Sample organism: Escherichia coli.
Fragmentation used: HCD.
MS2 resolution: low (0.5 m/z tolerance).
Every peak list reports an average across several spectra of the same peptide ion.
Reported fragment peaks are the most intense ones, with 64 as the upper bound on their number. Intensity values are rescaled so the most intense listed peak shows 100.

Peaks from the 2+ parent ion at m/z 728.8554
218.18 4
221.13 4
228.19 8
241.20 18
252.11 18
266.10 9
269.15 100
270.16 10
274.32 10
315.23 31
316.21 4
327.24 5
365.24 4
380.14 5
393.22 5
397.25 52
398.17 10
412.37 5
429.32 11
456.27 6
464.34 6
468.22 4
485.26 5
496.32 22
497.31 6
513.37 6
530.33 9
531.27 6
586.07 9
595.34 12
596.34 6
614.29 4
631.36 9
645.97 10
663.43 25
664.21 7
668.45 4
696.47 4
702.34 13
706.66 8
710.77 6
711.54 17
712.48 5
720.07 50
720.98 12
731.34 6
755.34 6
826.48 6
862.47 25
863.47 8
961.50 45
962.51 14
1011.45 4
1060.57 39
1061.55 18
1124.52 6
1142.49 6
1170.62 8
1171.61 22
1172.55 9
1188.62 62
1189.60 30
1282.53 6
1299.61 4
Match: MHQVVC[+57.0215]ATTNPAK, 99%
Modifications: carbamidomethylation on C6 | Bond coverage: 11 of 12 | Taxon: Escherichia coli
Fragment ions:
y2: 218.18
y3: 315.23
y4: 429.32
y5: 530.33
y6: 631.36
y7: 702.34
y8: 862.47
y9: 961.50
y10: 1060.57
y11: 1188.62
y12++: 663.43
b2: 269.15
b3: 397.25
b4: 496.32
b5: 595.34
b6: 755.34
b7: 826.48
b10: 1142.49
y5-NH3: 513.37
y6-NH3: 614.29
y11-H2O: 1170.62
y11-NH3: 1171.61
y11-H2O++: 586.07
b2-NH3: 252.11
b3-NH3: 380.14
b9-NH3: 1011.45
b10-H2O: 1124.52
a2: 241.20
a4: 468.22
precursor-H2O++: 720.07
b3 M+1: 398.17
b4 M+1: 497.31
b5 M+1: 596.34
y8 M+1: 863.47
y9 M+1: 962.51
y10 M+1: 1061.55
y11-NH3 M+1: 1172.55
y11 M+1: 1189.60